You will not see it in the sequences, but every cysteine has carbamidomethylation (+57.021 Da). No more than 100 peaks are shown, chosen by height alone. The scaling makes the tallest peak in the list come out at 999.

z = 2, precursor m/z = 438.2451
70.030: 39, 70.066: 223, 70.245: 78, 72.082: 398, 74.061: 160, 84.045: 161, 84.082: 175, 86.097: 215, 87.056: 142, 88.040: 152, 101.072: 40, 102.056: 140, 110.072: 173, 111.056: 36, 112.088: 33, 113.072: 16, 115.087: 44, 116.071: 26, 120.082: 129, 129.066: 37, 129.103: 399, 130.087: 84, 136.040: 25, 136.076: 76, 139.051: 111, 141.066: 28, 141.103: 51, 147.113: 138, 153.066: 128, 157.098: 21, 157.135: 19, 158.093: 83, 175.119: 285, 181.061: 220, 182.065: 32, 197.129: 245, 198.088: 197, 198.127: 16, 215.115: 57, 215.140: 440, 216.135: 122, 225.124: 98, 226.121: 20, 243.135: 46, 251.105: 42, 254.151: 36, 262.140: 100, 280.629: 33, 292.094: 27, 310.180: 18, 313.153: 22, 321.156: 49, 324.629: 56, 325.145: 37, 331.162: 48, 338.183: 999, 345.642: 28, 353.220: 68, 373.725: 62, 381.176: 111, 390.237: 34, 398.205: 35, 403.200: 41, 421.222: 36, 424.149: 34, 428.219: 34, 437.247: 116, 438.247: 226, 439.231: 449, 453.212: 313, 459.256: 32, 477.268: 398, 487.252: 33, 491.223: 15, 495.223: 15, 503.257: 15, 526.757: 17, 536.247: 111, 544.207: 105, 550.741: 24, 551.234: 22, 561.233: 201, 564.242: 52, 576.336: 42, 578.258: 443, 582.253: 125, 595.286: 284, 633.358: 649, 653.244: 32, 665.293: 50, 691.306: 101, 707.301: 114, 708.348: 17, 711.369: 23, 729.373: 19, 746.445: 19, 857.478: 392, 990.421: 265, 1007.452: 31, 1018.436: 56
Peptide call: ELGVSKDK
Confidence in the match: 0.99
PTMs: none
Chemical formula: C37H66N10O14
Theoretical neutral mass: 874.4760 Da
Explained intensity: 34%
Cleavages seen: 7 of 7
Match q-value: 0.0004
Residues whose order the peaks leave open: none
Assignments:
imm. V	72.082
imm. E-H2O	84.045
imm. K-NH3	84.082
imm. L/I	86.097
imm. D	88.040
a1	102.056
y1-H2O	129.103
y1-NH3	130.087
y1	147.113
a2	215.140
b2-H2O	225.124
b2	243.135
y2	262.140
int SKD-H2O	313.153
int SKD	331.162
y7(2+)	373.725
y3	390.237
parent(2+)	438.247
y4-H2O	459.256
y4	477.268
y5	576.336
y6	633.358
b7-H2O	711.369
b7	729.373
y7	746.445

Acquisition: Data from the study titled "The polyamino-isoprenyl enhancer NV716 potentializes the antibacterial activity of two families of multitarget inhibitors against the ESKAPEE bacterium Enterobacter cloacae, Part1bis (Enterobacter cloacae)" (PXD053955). Source organism: Enterobacter cloacae. The sample: strain: ATCC 23355; material: cell lysate; extract: streptavidin enrichment of click-labelled proteins. Peptides were generated by digestion with trypsin. The instrument used was Q Exactive Plus. Charge deconvolution was applied to those fragments whose charge was readable.